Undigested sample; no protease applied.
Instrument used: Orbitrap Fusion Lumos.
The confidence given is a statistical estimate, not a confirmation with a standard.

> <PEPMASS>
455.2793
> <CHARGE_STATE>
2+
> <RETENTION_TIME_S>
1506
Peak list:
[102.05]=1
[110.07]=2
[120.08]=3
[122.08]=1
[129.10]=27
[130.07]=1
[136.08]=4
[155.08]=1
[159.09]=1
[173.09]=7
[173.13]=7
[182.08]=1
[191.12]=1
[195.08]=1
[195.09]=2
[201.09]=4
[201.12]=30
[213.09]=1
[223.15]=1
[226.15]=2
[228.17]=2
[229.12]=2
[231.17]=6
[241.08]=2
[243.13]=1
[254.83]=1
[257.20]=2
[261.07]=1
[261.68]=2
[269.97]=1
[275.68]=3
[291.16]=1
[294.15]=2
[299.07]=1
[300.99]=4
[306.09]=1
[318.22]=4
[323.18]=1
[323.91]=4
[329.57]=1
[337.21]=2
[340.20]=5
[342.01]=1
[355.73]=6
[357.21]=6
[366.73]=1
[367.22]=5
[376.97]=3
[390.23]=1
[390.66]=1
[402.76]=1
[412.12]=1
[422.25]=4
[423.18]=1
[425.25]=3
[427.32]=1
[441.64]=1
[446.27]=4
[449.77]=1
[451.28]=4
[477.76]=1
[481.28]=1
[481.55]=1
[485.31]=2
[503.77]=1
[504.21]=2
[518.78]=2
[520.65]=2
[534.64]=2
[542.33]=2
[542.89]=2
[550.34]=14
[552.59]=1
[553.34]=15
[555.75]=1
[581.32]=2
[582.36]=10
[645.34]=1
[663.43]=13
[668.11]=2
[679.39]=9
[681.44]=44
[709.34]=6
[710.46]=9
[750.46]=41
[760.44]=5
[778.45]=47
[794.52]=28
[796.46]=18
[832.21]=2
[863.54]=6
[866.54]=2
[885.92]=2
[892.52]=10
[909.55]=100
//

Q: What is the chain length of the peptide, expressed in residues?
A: The peptide has 8 residues.

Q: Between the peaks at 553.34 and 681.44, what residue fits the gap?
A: The two peaks differ by 128.10; this matches lysine (K), residue mass 128.09.

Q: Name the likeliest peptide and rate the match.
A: DIKKGHVL
Estimated confidence: almost certain
Close rivals: none

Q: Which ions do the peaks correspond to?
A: 231.17 [y2], 425.25 [y4], 553.34 [y5], 681.44 [y6], 794.52 [y7], 229.12 [b2], 357.21 [b3], 485.31 [b4], 542.33 [b5], 679.39 [b6], 340.20 [b6++], 778.45 [b7], 760.44 [b7-H2O], 201.12 [a2], 750.46 [a7], 446.27 [precursor-H2O++], 909.55 [precursor], 294.15 [int(GHV)], 323.18 [int(KGH)], 422.25 [int(KGHV)], 451.28 [int(KKGH)], 110.07 [imm(H)]

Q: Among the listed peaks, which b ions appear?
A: b2, b3, b4, b5, b6 and b7.

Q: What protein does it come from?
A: Nesprin-2 (SYNE2, Q8WXH0), residues 60 to 67.

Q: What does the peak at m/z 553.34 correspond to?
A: At m/z 553.34: y5, corresponding to the last 5 residues (KGHVL), charge 1+.

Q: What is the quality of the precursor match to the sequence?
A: The theoretical m/z is 455.2795, which gives an error of -0.3 ppm.